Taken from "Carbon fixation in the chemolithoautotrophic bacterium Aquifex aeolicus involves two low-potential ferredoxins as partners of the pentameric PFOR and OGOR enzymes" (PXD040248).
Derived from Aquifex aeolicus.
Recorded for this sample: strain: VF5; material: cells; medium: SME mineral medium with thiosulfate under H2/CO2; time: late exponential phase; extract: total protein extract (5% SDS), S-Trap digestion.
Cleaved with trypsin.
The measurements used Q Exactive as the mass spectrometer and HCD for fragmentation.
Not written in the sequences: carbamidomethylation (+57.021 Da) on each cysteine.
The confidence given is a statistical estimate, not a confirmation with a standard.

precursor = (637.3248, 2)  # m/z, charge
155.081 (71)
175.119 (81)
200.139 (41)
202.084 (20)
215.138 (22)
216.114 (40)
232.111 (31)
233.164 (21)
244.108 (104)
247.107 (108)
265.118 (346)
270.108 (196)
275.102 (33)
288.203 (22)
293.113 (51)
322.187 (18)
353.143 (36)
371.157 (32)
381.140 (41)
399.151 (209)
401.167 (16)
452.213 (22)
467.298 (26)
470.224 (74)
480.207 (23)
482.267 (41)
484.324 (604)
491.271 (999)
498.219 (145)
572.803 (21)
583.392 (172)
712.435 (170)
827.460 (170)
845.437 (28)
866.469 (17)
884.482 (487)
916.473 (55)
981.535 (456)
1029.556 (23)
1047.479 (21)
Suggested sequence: EYPGDEVPVIR
Probability correct: 0.99
Modifications: none
Calculated monoisotopic mass: 1272.6350 Da
Mass error: +0.0 ppm
Bond coverage: 9 of 10
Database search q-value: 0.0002
From protein: Elongation factor Tu (tufA, O66429)
Location: 166-176
Neutral mass: 1272.635 Da
Residues whose order the peaks leave open: P8-V9
Fragment matches:
| m/z | ion |
|---|---|
| 175.119 | y1 |
| 288.203 | y2 |
| 484.324 | y4 |
| 583.392 | y5 |
| 712.435 | y6 |
| 827.460 | y7 |
| 884.482 | y8 |
| 981.535 | y9 |
| 491.271 | y9^2+ |
| 572.803 | y10^2+ |
| 293.113 | b2 |
| 467.298 | y4-NH3 |
| 866.469 | y8-H2O |
| 482.267 | y9-H2O^2+ |
| 275.102 | b2-H2O |
| 265.118 | a2 |
| 155.081 | int. PG |
| 270.108 | int. PGD |
| 399.151 | int. PGDE |
| 401.167 | int. GDEV |
| 498.219 | int. PGDEV |